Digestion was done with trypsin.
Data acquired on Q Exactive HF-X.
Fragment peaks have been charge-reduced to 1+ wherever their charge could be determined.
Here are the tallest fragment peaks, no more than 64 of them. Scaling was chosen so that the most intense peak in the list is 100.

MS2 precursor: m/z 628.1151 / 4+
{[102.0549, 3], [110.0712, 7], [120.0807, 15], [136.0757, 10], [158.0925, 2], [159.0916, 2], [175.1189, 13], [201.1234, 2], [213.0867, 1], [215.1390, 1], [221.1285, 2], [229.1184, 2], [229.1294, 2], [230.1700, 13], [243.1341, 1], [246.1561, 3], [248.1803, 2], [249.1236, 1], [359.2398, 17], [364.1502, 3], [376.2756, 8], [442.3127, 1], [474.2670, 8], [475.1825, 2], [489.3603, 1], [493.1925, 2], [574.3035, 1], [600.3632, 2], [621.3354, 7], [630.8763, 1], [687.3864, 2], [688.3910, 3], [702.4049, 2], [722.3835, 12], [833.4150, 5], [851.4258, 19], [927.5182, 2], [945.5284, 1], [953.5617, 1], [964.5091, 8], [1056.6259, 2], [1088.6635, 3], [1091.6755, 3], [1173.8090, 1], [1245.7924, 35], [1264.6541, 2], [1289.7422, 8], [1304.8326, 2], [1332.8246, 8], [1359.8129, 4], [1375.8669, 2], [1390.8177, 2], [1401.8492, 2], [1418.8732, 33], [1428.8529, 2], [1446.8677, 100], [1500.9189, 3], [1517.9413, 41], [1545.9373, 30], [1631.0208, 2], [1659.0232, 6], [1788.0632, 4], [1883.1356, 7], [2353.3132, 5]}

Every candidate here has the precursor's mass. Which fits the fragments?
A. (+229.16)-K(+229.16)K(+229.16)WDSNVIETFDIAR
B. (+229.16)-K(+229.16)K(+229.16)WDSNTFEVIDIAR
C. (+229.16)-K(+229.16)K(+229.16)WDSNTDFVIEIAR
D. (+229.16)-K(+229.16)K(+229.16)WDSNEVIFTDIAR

Final answer: A, (+229.16)-K(+229.16)K(+229.16)WDSNVIETFDIAR.

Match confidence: 99%
Ion assignments: imm(E) 102.0549, imm(F) 120.0807, y(1)-NH3 158.0925, imm(W) 159.0916, y(1) 175.1189, DI-CO internal 201.1234, IE-CO internal 215.1390, TF-CO internal 221.1285, DI internal 229.1184, y(2)-NH3 229.1294, tag ion 230.1700, IE internal 243.1341, y(2) 246.1561, TF internal 249.1236, y(3) 359.2398, TFD internal 364.1502, y(4) 474.2670, ETFD internal 493.1925, y(5) 621.3354, y(6) 722.3835, y(7)-H2O 833.4150, y(7) 851.4258, y(8) 964.5091, b(4) 1245.7924, y(11) 1264.6541, a(5) 1304.8326, b(5) 1332.8246, a(6) 1418.8732, b(6)-H2O 1428.8529, b(6) 1446.8677, a(7) 1517.9413, b(7) 1545.9373, a(8) 1631.0208, b(8) 1659.0232, b(9) 1788.0632